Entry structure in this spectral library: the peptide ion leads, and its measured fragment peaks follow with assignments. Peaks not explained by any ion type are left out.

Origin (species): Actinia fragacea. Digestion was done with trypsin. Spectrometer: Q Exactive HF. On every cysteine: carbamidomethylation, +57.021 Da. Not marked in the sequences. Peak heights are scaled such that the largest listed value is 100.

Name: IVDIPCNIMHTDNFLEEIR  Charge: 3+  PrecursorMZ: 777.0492
102.0549,7 [imm. E]
175.1190,10 [y_1]
185.1642,53 [a_2]
213.1582,28 [b_2]
258.0890,8 [int PC]
288.2017,9 [y_2]
328.1852,62 [b_3]
372.1313,11 [int PCN]
485.2159,17 [int IPCN]
616.2524,11 [int PCNIM]
816.3865,8 [y_13(2+)]
896.4102,10 [y_14(2+)]
920.4739,13 [y_7]
935.9248,16 [y_15-H2O(2+)]
944.9329,100 [y_15(2+)]
1035.4978,8 [y_8]
1058.9938,9 [y_17(2+)]
1136.5477,22 [y_9]
1273.6042,26 [y_10]
1404.6542,26 [y_11]
P(correct): 99%